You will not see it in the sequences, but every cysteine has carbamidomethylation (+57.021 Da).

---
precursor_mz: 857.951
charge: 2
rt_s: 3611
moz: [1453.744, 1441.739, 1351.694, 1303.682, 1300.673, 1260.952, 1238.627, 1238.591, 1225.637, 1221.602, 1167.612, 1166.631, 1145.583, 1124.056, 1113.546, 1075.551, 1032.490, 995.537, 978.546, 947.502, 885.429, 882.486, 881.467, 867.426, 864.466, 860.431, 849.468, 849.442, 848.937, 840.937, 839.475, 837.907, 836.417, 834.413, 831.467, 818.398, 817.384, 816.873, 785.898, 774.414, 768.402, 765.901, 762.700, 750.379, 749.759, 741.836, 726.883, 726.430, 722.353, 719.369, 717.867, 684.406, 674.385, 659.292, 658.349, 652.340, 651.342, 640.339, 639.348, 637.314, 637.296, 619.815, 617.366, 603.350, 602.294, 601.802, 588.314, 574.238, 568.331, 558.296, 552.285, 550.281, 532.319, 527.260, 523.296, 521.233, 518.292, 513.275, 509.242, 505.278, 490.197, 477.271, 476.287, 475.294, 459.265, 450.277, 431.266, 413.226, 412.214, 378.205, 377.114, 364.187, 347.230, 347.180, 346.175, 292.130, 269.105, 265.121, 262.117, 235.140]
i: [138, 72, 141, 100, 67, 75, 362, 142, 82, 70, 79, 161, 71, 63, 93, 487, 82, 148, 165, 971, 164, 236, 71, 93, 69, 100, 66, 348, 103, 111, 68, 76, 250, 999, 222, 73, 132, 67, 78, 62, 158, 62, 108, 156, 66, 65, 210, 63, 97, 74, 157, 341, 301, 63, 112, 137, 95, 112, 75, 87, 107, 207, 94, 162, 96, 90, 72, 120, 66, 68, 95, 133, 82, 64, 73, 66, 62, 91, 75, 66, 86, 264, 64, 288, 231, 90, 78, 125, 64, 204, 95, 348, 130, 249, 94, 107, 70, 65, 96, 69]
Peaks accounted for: 347.230 = y3, 475.294 = y4, 603.350 = y5, 674.385 = y6, 834.413 = y7, 947.502 = y8, 1075.551 = y9, 1238.627 = y10, 619.815 = y10^2, 1351.694 = y11, 726.883 = y12^2, 364.187 = b3, 477.271 = b4, 640.339 = b5, 768.402 = b6, 881.467 = b7, 817.384 = y7-NH3, 1221.602 = y10-NH3, 717.867 = y12-H2O^2, 346.175 = b3-H2O, 459.265 = b4-H2O, 750.379 = b6-H2O, 864.466 = b7-NH3, 235.140 = a2, 848.937 = p-H2O^2, 849.442 = p-NH3^2, 265.121 = int. YT, 292.130 = int. YQ, 378.205 = int. YTL
Hits:
#1 VYTLYQLCAQQLSK, near certain
Share of listed intensity explained: 49%; Backbone bonds with an ion: 10 of 13; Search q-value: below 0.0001; Observed mass: 1713.887 Da; Residues whose order the peaks leave open: V1-Y2, L12-K14

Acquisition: The sample material stems from Adineta vaga. Conditions of this sample: material: whole animal soluble protein extract. Protein cleavage by trypsin. Which instrument? timsTOF Pro.